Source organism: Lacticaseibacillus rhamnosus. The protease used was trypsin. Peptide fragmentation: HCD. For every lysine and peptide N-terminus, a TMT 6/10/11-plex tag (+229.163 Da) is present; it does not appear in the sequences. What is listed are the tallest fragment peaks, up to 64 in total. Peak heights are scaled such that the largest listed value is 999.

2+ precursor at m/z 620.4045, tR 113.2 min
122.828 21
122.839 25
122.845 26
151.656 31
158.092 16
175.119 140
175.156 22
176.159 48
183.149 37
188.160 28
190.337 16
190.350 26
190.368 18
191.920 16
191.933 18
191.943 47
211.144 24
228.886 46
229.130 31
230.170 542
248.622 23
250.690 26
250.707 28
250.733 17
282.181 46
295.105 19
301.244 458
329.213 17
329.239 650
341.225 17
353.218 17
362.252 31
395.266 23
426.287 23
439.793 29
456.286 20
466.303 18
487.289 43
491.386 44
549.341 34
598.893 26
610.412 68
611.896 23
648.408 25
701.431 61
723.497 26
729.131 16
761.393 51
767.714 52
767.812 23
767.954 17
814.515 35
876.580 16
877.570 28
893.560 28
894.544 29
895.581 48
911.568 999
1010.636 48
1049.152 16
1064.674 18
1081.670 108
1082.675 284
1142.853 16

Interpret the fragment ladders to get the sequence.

The precursor has m/z 620.4045 and charge 2+, which gives a neutral mass of 1238.794 Da.

y ladder as read from the C-terminus, with water plus a proton (19.018) as the base:
y1 175.119: +156.101 = R
y 701.431: +526.312 = a gap (residues unknown)
y 814.515: +113.084 = L/I
y 911.568: +97.053 = P
What is left from the last y ion to MH+: 328.23 = V with the terminal +229.16

b ions, from the N-terminus, starting at a proton (1.007):
b1 329.239: +328.232 = V with the terminal +229.16
b2 426.287: +97.048 = P
b4 610.412: +184.125 = possibly A + L/I
b5 723.497: +113.085 = L/I
b7 895.581: +172.084 = possibly A + T
From the last b ion to the whole peptide (MH+, less water): 326.21 = a gap (residues unknown)

Given the precursor mass, the b ion at 610.412 and the y ion at 701.431 break bonds that are 71.03 apart: A
Given the precursor mass, the b ion at 895.581 and the y ion at 175.119 break bonds that are 170.11 apart: possibly A + V, or G + L/I

So far the sequence reads VPLAL[172.084][170.11]R, with masses in place of the unread parts. Any L could be I.

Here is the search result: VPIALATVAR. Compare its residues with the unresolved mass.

The gap of 172.084 is AT, calculated 172.085.
The gap of 170.11 is VA, calculated 170.106.
Peptide mass: 1238.791 Da (calculated).

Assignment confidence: very strong
Fragment assignments:
| m/z | ion |
|---|---|
| 158.092 | y(1)-NH3 |
| 175.119 | y(1) |
| 183.149 | internal PI-CO |
| 211.144 | internal PI |
| 229.130 | y(2)-NH3 |
| 230.170 | intact tag |
| 282.181 | internal PIA |
| 301.244 | a(1) |
| 329.239 | b(1) |
| 395.266 | internal PIAL |
| 426.287 | b(2) |
| 456.286 | y(9)++ |
| 466.303 | internal PIALA |
| 610.412 | b(4) |
| 701.431 | y(7) |
| 723.497 | b(5) |
| 814.515 | y(8) |
| 877.570 | b(7)-H2O |
| 893.560 | y(9)-H2O |
| 894.544 | y(9)-NH3 |
| 895.581 | b(7) |
| 911.568 | y(9) |